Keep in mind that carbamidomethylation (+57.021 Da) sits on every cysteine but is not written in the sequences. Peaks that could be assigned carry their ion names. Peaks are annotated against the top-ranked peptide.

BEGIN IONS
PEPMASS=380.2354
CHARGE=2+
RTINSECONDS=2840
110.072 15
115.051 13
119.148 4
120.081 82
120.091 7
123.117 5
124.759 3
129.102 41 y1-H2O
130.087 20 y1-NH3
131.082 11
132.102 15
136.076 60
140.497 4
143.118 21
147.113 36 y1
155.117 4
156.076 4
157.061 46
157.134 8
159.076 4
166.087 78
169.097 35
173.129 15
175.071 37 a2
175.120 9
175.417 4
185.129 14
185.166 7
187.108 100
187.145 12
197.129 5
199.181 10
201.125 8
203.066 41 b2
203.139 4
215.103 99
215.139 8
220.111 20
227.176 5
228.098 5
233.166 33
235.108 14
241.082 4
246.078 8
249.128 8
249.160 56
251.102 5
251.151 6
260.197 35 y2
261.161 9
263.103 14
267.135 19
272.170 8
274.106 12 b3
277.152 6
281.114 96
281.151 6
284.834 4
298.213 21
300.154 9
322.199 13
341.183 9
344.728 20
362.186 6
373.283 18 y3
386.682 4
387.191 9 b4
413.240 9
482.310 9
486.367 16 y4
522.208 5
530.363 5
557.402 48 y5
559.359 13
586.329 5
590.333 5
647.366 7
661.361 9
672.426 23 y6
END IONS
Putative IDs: {"SDALLLK": "99%"}
Chemical formula: C34H62N8O11
Calculated monoisotopic mass: 758.4538 Da
Precursor mass error: +3.2 ppm
Intensity explained: 22%
Measured neutral mass: 758.456 Da
Specificity: one end was not made by the enzyme
Residues the ladder does not order: none

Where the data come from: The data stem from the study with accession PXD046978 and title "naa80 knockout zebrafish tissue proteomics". Sample from Danio rerio. Sample conditions: material: gut; genotype: wild type. Digestion enzyme: trypsin. How were the spectra acquired? On Orbitrap Exploris 480, using HCD.